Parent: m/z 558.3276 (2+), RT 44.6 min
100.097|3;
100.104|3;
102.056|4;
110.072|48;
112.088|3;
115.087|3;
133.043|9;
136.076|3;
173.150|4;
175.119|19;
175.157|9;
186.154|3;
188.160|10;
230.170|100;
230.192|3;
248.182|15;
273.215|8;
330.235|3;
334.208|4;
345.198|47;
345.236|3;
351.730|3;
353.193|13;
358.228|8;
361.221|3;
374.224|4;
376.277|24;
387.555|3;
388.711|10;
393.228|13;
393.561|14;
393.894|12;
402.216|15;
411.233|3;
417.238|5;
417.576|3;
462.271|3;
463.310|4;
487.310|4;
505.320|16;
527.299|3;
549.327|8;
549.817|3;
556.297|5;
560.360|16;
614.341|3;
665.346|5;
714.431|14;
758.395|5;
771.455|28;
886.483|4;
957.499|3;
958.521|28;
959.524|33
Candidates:
1. [+229.1629]-N[+0.9840]GPGPSK[+229.1629] | 0.98
Mods: a TMT 6/10/11-plex tag on the N-terminus, deamidation on N1 and a TMT 6/10/11-plex tag on K7
Chemical formula: C43[13C]8H84N10[15N]2O15
Calculated mass: 1114.6388 Da
Intensity explained: 43%
Bond coverage: 5 of 6
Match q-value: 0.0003
Protein match: Fibronectin (FN1, A0ABI7ZUC0)
Protein's organism: Felis catus
Residues the ladder does not order: P3-G4
Fragment ions:
230.170  intact tag
345.198  b1
374.224  a2
376.277  y1
402.216  b2
463.310  y2
549.327  precursor-H2O 2+
549.817  precursor-NH3 2+
556.297  b4
560.360  y3
714.431  y5
771.455  y6

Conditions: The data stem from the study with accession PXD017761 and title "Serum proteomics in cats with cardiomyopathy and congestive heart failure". Species: Felis catus. Sample conditions: material: serum. Cleavage enzyme: trypsin. Data were collected on Q Exactive.